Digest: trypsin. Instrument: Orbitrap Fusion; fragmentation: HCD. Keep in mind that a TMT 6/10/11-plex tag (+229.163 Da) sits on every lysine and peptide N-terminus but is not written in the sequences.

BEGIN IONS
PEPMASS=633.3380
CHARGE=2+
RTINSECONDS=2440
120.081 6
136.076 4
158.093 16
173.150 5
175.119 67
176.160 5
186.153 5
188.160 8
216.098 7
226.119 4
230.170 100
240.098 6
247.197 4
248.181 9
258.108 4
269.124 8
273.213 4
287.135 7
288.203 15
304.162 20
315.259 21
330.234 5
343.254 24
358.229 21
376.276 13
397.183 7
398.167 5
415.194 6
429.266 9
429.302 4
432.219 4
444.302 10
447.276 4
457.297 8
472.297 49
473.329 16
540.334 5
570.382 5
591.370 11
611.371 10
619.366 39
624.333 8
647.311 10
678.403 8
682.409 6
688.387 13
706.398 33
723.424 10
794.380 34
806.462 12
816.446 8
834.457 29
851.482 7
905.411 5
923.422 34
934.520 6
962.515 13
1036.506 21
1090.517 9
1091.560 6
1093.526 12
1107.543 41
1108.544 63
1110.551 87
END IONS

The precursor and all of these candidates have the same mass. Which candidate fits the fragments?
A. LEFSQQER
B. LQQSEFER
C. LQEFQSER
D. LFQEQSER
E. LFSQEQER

It is A, LEFSQQER.

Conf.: almost certain
Ion assignments: Imm-F (120.08) | y1-NH3 (158.09) | y1 (175.12) | int(SQ) (216.10) | whole tag (230.17) | int(QE-H2O) (240.10) | int(QE) (258.11) | y2-NH3 (287.14) | y2 (304.16) | a1 (315.26) | b1 (343.25) | y3-NH3 (415.19) | y3 (432.22) | a2 (444.30) | b2 (472.30) | a3 (591.37) | b3 (619.37) | precursor-H2O++ (624.33) | y5 (647.31) | a4 (678.40) | b4-H2O (688.39) | b4 (706.40) | y6 (794.38) | a5 (806.46) | b5-H2O (816.45) | b5 (834.46) | y7-H2O (905.41) | y7 (923.42) | a6 (934.52) | b6 (962.52) | b7 (1091.56)